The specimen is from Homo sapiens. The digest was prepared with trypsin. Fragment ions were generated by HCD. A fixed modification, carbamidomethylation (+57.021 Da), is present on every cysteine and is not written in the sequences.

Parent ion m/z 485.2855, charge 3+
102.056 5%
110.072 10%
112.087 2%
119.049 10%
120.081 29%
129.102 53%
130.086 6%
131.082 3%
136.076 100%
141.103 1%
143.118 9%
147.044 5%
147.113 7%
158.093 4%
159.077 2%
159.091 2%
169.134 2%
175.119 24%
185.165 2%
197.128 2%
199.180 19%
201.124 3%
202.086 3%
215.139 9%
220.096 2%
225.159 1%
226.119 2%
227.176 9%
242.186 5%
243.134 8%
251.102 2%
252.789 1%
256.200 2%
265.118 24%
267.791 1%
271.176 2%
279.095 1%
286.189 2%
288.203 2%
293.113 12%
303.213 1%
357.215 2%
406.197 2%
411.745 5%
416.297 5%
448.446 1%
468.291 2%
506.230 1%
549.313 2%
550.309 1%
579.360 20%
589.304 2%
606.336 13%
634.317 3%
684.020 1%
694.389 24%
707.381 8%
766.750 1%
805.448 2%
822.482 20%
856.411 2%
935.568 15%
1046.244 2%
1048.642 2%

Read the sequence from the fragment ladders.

Charge 3+ and m/z 485.2855 put the neutral mass of the precursor at 1452.835 Da.

y ions: C-terminus first, starting mass water plus a proton (19.018):
y1 175.119: +156.101 = R
y2 303.213: +128.094 = K
y3 416.297: +113.084 = L/I
y4 579.360: +163.063 = Y
y5 694.389: +115.029 = D
y6 822.482: +128.093 = K
y7 935.568: +113.086 = L/I
y8 1048.642: +113.074 = L/I
MH+ exceeds the last y ion by 405.20, corresponding to a gap, not read here

b-ion ladder, read starting at the N-terminus, from a single proton (1.007):
b2 293.113: +292.106 = a gap (could be E + Y, in either order)
b3 406.197: +113.084 = L/I

Result: [292.106]LLLKDYLKR, incomplete where a mass is shown. Read L as L or I.

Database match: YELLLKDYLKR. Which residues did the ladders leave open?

Gap 292.106 -> YE (292.106)
Calculated mass 1452.834 Da; observed 1452.835 Da.

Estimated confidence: 99%
Peak labels: 175.119 (y1), 303.213 (y2), 416.297 (y3), 579.360 (y4), 694.389 (y5), 822.482 (y6), 411.745 (y6^2), 935.568 (y7), 468.291 (y7^2), 1048.642 (y8), 293.113 (b2), 406.197 (b3), 158.093 (y1-NH3), 286.189 (y2-NH3), 805.448 (y6-NH3), 265.118 (a2), 199.180 (int(LL-CO)), 215.139 (int(EL-CO)), 227.176 (int(LL)), 242.186 (int(LK)), 243.134 (int(EL)), 251.102 (int(DY-CO)), 279.095 (int(DY)), 357.215 (int(LKD)), 102.056 (imm E), 112.087 (imm R-NH3), 136.076 (imm Y)